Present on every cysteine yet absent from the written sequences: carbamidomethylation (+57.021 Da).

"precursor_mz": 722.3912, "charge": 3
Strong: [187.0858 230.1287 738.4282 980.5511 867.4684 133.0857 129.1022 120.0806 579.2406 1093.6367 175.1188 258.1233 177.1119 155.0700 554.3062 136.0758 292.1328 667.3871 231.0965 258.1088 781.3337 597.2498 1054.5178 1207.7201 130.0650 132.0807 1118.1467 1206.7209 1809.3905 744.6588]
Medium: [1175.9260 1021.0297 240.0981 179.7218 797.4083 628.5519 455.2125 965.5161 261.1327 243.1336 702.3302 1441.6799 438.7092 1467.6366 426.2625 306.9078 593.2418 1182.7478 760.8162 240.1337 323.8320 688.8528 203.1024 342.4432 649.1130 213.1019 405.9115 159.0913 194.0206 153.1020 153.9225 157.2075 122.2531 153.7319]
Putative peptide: AWTEQETLLLLEALELHR (very high)
Calculated monoisotopic mass: 2164.1528 Da; Precursor error: -0.5 ppm; Matched intensity: 32%; Cleavages seen: 9 of 17; Observed mass: 2164.152 Da
Matched peaks: 159.0913 -> immonium W | 175.1188 -> y1 | 230.1287 -> a2 | 258.1233 -> b2 | 554.3062 -> y4 | 667.3871 -> y5 | 738.4282 -> y6 | 867.4684 -> y7 | 980.5511 -> y8 | 1054.5178 -> b9-H2O | 1093.6367 -> y9 | 1206.7209 -> y10 | 1207.7201 -> y10 13C

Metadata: Proteins were digested with trypsin. MS used: Orbitrap Fusion.